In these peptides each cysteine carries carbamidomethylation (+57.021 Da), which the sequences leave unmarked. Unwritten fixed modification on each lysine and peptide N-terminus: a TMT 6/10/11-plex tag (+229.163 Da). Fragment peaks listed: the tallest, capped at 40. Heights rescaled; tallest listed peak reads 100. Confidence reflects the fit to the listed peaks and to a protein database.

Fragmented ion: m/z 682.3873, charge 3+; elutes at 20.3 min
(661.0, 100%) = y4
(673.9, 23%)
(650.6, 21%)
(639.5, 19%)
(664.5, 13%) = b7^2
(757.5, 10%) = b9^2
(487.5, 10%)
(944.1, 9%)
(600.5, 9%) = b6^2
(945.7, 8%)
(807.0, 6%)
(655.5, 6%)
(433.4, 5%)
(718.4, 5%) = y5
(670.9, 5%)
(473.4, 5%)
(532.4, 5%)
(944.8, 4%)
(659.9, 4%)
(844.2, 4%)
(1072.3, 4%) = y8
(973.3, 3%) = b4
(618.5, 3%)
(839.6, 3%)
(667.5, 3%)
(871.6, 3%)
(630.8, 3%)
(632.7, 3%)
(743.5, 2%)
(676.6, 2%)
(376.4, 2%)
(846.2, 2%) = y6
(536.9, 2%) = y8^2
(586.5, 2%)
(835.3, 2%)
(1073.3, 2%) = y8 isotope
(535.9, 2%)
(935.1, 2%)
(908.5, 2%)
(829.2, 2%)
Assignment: EKQEPEQGEVGK [almost certain]
PTMs: only the fixed ones; Theoretical neutral mass: 2044.1409 Da; Precursor mass error: -0.4 ppm; Intensity explained: 47%; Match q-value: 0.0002; Source protein: Solute carrier family 38 member 10 (SLC38A10, Q9HBR0); Precursor neutral mass: 2044.140 Da; Order not shown by the fragments: E1-E4, P5-E6, V10-K12

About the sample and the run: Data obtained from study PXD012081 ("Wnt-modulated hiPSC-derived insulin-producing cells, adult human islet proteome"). The sample under study is from Homo sapiens. Sample conditions: run type: fraction series; material: hiPSC-derived pancreatic endocrine cells and adult pancreatic islets (mixed in TMT pool); extract: basic pH reversed-phase peptide fraction. Enzyme used for proteolysis: trypsin. Instrument: Orbitrap Fusion (fragmentation by CID). Fragment tolerance: 0.5 m/z.